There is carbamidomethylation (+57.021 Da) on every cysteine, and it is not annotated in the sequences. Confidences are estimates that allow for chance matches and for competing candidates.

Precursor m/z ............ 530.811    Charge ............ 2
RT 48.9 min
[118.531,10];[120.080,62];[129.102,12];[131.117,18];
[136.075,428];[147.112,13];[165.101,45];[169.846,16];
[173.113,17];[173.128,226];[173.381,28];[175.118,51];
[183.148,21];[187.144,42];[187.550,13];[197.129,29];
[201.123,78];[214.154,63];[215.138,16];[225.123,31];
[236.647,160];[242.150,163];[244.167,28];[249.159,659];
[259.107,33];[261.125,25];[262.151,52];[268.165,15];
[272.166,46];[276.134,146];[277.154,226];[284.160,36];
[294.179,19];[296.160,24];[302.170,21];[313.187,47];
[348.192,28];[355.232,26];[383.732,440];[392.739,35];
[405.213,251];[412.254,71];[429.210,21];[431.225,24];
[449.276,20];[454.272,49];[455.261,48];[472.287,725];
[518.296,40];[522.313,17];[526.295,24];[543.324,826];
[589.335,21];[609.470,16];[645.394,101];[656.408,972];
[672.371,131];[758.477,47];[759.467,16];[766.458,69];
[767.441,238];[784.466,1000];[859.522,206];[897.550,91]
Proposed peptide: YLQLAPISR (confidence 99%)
Modified residues: none | Monoisotopic mass: 1059.6077 Da | Bonds covered: 7 of 8 | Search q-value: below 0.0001 | Protein match: Probable acetyl-CoA acetyltransferase (FEAC_16510, A0A0D8FTW0) | Location: 164-172 | Species: Ferrimicrobium acidiphilum | Observed mass: 1059.607 Da | Residues the ladder does not order: P6-I7
Ion assignments:
136.075,Imm-Y
173.128,internal IS-CO
175.118,y1
201.123,internal IS
214.154,internal LQ-CO
236.647,y4++
242.150,internal LQ
249.159,a2
262.151,y2
272.166,y5++
277.154,b2
313.187,internal QLA
355.232,internal LQL
383.732,y7-H2O++
392.739,y7++
405.213,b3
449.276,y8++
454.272,y4-H2O
455.261,y4-NH3
472.287,y4
518.296,b4
526.295,y5-NH3
543.324,y5
589.335,b5
656.408,y6
766.458,y7-H2O
767.441,y7-NH3
784.466,y7
897.550,y8

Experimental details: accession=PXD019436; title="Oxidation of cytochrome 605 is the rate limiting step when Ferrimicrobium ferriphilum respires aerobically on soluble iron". Sample species: Ferrimicrobium acidiphilum DSM 19497. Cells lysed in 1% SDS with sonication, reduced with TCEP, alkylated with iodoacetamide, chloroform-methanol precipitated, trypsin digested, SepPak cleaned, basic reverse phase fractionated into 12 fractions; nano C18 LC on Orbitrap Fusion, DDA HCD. Conditions of this sample: strain: DSM 19497; material: cells. Proteins were subjected to digestion with trypsin. Fragmentation: HCD; instrument: Orbitrap Fusion.